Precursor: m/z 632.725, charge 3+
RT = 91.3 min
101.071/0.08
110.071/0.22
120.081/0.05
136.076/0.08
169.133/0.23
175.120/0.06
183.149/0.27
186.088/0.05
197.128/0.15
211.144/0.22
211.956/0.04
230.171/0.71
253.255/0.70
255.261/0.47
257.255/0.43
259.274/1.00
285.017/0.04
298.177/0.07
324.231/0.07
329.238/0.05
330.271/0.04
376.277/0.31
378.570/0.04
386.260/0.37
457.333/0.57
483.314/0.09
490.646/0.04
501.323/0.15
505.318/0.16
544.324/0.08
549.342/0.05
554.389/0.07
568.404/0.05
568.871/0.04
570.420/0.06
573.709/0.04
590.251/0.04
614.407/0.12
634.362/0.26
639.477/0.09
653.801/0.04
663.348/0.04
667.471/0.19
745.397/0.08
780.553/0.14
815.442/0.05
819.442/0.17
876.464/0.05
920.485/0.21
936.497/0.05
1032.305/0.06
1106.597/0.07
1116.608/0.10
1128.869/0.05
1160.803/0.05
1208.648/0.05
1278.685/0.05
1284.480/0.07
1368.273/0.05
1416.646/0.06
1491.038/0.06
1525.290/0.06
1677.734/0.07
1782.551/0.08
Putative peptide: VK(tmt)PLLPVTGQEEK(tmt) (99%)
PTMs: a TMT 6/10/11-plex tag on K2 and a TMT 6/10/11-plex tag on K13
Formula: C81[13C]8H152N18[15N]2O24
Theoretical neutral mass: 1895.1497 Da
Bonds covered: 9 of 12
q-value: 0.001
Organism: Mytilus galloprovincialis
Observed mass: 1895.153 Da
Order not fixed by the main ion series: V1-K2, P6-V7, G9-Q10
Peak annotations:
230.171	intact tag
457.333	b2
376.277	y1
634.362	y3
920.485	y6
667.471	b4
819.442	y5
505.318	y2
780.553	b5
1116.608	y8
639.477	a4
101.071	Q immonium
745.397	y4-NH3
298.177	int. PVT
554.389	b3
568.404	int. K(tmt)PL

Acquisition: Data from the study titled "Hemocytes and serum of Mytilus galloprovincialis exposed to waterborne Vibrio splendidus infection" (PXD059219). The sample was sourced from Mytilus galloprovincialis. Sample conditions: run type: fraction series; material: hemocytes; tmt mix: 5 control and 5 Vibrio splendidus infected pools; fraction: high pH fraction 4. Peptides were generated by digestion with trypsin. Data were collected on LTQ Orbitrap Elite.